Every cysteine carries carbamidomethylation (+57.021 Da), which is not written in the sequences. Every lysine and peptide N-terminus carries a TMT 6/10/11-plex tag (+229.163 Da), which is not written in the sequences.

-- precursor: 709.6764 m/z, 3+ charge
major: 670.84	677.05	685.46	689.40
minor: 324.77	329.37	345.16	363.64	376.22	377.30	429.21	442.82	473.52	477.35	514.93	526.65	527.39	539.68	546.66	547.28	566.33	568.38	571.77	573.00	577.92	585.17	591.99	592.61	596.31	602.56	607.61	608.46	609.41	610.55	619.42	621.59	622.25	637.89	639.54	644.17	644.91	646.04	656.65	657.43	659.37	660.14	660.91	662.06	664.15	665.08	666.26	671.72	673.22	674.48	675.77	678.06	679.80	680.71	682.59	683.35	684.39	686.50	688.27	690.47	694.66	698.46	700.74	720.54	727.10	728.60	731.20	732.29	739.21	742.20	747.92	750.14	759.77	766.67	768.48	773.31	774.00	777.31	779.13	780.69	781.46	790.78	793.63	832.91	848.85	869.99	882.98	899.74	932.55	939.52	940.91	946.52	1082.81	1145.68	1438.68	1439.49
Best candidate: VPS(+79.97)APGQES(+79.97)PVPDTK (99%)
Molecular formula: C81[13C]8H147N19[15N]2O34P2 | Bonds covered: 5 of 14 | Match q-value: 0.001 | Protein match: Microtubule-associated protein 1A (Map1a, Q9QYR6) | Position in protein: 1781-1795 | Species: Mus musculus
Labelled peaks: y1 376.22; y2 477.35; y4 689.40; y4(2+) 345.16; b1 329.37; b7 946.52; b11 1438.68; b4-H3PO4 566.33; b6-H3PO4 720.54; precursor-H3PO4(3+) 677.05; y4 M+1 690.47; b11 M+1 1439.49

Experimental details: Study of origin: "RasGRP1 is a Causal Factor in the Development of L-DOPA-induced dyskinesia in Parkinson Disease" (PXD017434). The analysed material came from Mus musculus. Digestion enzyme: trypsin. MS instrument: Orbitrap Fusion | fragmentation: CID. Low-resolution MS/MS; allow 0.5 m/z on fragment masses.